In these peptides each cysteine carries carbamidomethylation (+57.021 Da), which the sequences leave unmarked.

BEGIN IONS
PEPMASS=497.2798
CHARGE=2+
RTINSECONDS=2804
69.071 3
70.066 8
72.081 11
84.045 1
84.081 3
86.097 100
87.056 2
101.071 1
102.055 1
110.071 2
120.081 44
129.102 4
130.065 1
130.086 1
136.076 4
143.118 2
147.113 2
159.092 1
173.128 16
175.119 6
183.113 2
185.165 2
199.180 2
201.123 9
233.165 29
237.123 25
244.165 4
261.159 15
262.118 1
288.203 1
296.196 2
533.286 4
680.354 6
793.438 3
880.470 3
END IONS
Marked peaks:
y1: 175.119
y2: 288.203
y4: 533.286
y5: 680.354
y6: 793.438
y7: 880.470
b2: 201.123
b2-H2O: 183.113
b3-H2O: 296.196
a2: 173.128
LF-CO internal: 233.165
LF internal: 261.159
FN internal: 262.118
imm. L/I: 86.097
imm. N: 87.056
imm. F: 120.081
Best candidate: ISLFNMLR
Estimated confidence: 99%
Mods: none; Formula: C45H76N12O11S; Calculated mass: 992.5477 Da; Mass error: -2.7 ppm; Explained intensity: 76%; Protein match: Flagellar motor switch protein FliM (fliM, B6EJD1); Residues: 66-73; Precursor neutral mass: 992.545 Da

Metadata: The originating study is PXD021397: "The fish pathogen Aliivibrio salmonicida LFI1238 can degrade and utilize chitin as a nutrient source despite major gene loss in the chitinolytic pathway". The origin of the sample is Aliivibrio salmonicida LFI1238. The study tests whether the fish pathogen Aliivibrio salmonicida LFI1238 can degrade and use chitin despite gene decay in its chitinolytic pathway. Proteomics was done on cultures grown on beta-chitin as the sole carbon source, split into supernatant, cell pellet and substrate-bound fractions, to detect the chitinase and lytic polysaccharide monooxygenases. Sample details: strain: LFI1238; medium: minimal medium with 1% beta-chitin as sole carbon source; time: mid-exponential phase. The proteins had been digested by trypsin. How were the spectra acquired? On Q Exactive, using HCD.